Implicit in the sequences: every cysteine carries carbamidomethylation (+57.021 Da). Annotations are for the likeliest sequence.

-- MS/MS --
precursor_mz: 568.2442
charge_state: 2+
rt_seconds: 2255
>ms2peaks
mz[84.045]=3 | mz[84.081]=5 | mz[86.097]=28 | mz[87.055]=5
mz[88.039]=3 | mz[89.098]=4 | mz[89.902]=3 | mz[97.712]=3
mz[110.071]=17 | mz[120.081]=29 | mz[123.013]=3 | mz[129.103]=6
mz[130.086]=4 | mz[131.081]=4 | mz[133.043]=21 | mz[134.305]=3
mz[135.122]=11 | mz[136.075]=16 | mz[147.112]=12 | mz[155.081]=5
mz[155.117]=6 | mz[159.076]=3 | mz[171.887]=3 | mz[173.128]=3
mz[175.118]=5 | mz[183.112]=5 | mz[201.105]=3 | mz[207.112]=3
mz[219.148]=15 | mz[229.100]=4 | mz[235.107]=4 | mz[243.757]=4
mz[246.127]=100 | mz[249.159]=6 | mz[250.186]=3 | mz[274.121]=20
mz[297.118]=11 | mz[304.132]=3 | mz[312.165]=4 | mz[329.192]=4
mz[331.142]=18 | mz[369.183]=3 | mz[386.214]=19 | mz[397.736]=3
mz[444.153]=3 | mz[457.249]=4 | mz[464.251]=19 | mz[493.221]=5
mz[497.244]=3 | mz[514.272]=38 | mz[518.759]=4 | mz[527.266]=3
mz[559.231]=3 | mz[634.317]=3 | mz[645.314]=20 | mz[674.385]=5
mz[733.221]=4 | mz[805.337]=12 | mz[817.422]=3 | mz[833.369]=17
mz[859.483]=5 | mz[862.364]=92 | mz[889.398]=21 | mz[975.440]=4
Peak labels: y1 (175.118); y3 (329.192); y4 (386.214); y5 (457.249); y6 (514.272); y7 (645.314); y8 (805.337); y9 (862.364); y10 (975.440); b2 (274.121); b3 (331.142); y3-NH3 (312.165); y4-NH3 (369.183); y6-NH3 (497.244); a1 (133.043); a2 (246.127); parent-H2O 2+ (559.231); int GP (155.081); Imm-L/I (86.097)
Interpretation: CLGCMGAGPGR (high, 99%)
Mods: only the fixed ones
Formula: C43H74N16O14S3
Precursor mass error: +0.5 ppm
Backbone bonds with an ion: 9 of 10
From protein: Protein disulfide isomerase CRELD1 (CRELD1, Q96HD1)
Measured neutral mass: 1134.474 Da

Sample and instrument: Organism of origin: Homo sapiens. Sample conditions: strain: HCA2-hTert; material: primary fibroblasts; genotype: ATG7 knockout; treatment: heavy SILAC labeling (13C6 Arg, 13C6 Lys); time: 2 days of labeling; medium: SILAC MEM with 15% dialyzed FBS; setting: confluent quiescent culture. The fragments were produced by HCD.